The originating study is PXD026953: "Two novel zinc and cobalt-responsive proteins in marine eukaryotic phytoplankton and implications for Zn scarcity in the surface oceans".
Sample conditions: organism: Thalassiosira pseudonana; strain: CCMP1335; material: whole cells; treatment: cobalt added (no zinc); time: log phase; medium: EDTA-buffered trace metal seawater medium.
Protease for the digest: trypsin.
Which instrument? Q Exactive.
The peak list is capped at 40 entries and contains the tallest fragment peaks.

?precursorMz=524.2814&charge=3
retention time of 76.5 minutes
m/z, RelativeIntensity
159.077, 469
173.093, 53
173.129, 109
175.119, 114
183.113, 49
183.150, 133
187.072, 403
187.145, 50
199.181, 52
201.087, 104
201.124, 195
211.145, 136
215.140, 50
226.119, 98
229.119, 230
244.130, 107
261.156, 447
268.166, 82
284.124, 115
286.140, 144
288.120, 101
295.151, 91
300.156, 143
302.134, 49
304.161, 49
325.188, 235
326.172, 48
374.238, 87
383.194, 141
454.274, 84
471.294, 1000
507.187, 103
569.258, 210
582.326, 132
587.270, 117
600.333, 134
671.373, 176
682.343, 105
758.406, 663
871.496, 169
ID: GEVEATIISAEPLNK - almost certain, 99%
PTMs: none; Bonds covered: 10 of 14; Residues whose order the peaks leave open: G1-E2, E4-T6, N14-K15
Peak labels:
ion	m/z
y(2)	261.156
y(3)	374.238
y(4)	471.294
y(5)	600.333
y(6)	671.373
y(7)	758.406
y(8)	871.496
b(2)	187.072
b(3)	286.140
b(6)	587.270
y(2)-NH3	244.130
y(5)-H2O	582.326
b(6)-H2O	569.258
b(7)-H2O	682.343
a(2)	159.077
internal AT	173.093
internal IS-CO	173.129
internal IS-H2O	183.113
internal PL-CO	183.150
internal TI-CO	187.145
internal EA	201.087
internal IS	201.124
internal PL	211.145
internal TI	215.140
internal EV	229.119
internal EAT-H2O	284.124
internal SAE	288.120
internal VEA	300.156
internal EAT	302.134
internal PLN	325.188